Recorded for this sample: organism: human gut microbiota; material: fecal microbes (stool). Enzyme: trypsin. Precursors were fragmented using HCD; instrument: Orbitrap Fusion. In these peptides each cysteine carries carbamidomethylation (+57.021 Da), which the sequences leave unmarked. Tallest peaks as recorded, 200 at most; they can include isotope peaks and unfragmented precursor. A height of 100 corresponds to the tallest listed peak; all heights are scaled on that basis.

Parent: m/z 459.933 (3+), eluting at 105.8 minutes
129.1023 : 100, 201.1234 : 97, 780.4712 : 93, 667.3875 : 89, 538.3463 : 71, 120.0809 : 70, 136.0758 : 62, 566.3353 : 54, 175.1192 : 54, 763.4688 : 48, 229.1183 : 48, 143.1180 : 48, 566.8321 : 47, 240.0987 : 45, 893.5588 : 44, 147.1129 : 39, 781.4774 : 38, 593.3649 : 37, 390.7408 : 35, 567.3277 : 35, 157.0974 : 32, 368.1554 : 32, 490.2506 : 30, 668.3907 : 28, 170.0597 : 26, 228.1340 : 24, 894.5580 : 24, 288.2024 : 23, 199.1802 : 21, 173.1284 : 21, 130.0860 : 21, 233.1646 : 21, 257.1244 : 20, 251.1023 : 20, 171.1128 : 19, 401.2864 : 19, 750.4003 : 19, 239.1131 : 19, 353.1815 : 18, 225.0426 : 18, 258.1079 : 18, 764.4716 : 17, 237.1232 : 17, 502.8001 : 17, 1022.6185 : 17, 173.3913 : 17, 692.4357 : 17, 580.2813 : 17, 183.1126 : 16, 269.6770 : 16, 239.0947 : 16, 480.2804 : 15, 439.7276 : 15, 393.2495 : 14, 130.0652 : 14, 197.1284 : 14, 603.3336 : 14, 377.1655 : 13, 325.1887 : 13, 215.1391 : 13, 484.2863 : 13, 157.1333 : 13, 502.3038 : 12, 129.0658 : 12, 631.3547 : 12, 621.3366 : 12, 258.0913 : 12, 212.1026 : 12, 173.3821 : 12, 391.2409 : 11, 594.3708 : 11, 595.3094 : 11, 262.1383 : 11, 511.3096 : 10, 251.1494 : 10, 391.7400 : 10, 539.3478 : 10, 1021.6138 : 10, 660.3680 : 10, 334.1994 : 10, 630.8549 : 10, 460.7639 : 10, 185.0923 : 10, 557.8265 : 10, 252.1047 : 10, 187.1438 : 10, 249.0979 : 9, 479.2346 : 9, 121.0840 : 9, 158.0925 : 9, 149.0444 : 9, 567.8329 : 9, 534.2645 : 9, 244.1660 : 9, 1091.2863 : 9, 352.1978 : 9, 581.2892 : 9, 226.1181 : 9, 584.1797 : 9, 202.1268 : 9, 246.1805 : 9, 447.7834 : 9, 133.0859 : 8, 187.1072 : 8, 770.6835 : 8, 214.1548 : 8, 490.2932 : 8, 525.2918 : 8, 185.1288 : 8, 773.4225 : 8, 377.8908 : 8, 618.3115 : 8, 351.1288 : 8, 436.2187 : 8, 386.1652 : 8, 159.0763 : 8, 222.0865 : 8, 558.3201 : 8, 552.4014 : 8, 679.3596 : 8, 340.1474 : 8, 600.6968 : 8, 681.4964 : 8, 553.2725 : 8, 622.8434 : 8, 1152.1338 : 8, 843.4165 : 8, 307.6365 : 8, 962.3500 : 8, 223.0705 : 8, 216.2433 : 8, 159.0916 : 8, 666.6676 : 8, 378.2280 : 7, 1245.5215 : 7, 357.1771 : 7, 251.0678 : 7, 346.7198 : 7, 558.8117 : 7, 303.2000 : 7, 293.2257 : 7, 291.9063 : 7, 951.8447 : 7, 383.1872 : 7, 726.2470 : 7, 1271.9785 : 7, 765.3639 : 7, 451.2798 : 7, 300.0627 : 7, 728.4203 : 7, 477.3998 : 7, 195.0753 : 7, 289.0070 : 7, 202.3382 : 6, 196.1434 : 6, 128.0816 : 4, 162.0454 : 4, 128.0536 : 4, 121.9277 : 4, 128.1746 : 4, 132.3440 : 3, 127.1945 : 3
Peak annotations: [(158.0925, "y1-NH3"), (175.1192, "y1"), (201.1234, "a2"), (202.1268, "a2 13C"), (229.1183, "b2"), (269.6770, "y4^2+"), (288.2024, "y2"), (325.1887, "y5-H2O^2+"), (334.1994, "y5^2+"), (340.1474, "b3-NH3"), (357.1771, "b3"), (368.1554, "internal-EQQ-H2O"), (386.1652, "internal-EQQ"), (390.7408, "y6^2+"), (391.2409, "y6^2+ 13C"), (391.7400, "y6^2+ 13C2"), (401.2864, "y3"), (502.3038, "y8-H2O^2+"), (502.8001, "y8-NH3^2+"), (511.3096, "y8^2+"), (538.3463, "y4"), (539.3478, "y4 13C"), (566.3353, "y9-H2O^2+"), (566.8321, "y9-H2O^2+ 13C"), (630.8549, "y10-H2O^2+"), (631.3547, "y10-NH3^2+"), (667.3875, "y5"), (668.3907, "y5 13C"), (780.4712, "y6"), (781.4774, "y6 13C"), (893.5588, "y7"), (894.5580, "y7 13C"), (1021.6138, "y8")]
Interpretation: VEQQIIEHLLR
Chance of being right: 0.99
PTMs: none; Formula: C61H104N18O18; Intensity explained: 35%; Backbone bonds with an ion: 9 of 10; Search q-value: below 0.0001; Measured neutral mass: 1376.777 Da